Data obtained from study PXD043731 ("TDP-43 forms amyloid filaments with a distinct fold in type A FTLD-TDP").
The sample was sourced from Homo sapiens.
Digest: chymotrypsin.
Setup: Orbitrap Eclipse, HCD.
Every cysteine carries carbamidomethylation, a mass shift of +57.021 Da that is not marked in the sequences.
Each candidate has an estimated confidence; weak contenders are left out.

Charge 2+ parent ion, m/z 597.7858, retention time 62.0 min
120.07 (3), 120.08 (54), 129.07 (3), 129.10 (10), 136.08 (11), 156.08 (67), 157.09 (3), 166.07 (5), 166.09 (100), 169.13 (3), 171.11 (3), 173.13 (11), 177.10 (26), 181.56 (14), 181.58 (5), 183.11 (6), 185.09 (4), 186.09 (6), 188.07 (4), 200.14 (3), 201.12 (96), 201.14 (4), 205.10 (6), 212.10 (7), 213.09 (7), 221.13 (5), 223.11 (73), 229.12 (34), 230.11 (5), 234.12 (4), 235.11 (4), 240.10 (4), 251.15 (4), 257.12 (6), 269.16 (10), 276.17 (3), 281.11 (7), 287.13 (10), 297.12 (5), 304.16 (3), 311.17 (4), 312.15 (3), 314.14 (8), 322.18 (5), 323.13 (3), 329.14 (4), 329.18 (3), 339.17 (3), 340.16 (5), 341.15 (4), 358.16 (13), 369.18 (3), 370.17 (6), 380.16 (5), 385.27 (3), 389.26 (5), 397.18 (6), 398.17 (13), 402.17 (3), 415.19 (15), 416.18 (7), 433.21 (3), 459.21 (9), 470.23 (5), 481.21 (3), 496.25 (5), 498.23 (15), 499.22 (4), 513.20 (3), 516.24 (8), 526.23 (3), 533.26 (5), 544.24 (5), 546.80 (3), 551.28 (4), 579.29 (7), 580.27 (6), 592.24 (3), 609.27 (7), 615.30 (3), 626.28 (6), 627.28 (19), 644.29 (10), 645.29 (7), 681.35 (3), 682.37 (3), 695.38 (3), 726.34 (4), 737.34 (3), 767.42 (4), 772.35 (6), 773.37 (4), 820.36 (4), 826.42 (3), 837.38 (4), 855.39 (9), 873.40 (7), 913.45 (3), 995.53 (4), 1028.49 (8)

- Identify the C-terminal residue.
  Phenylalanine, symbol F.

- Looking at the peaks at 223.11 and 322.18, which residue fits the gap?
  The residue matching the gap of 99.07 is valine (V), residue mass 99.07.

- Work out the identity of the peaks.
  y1 +F at 166.09, y2 +G at 223.11, y3 +V at 322.18, y5 +QT at 551.28, b2 +DI at 229.12, b3 +E at 358.16, b4 +T at 459.21, b5 +G at 516.24, b6 +Q at 644.29, b7 +Q at 772.35, b8 +T at 873.40, y2-H2O at 205.10, b5-H2O at 498.23, b6-H2O at 626.28, b8-H2O at 855.39, a2 at 201.12, internal-GQ at 186.09, internal-QT-H2O at 212.10, internal-QT at 230.11, internal-QQ at 257.12, internal-TGQ at 287.13, internal-TGQQ at 415.19, internal-ETGQ at 416.18, immonium F at 120.08

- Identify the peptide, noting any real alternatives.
  DIETGQQTVGF (very high, 99%)

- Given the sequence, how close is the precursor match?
  Calc. m/z 597.7855, error +0.5 ppm.

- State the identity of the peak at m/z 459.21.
  The m/z 459.21 peak is b4, meaning the first 4 residues (DIET), charge 1+.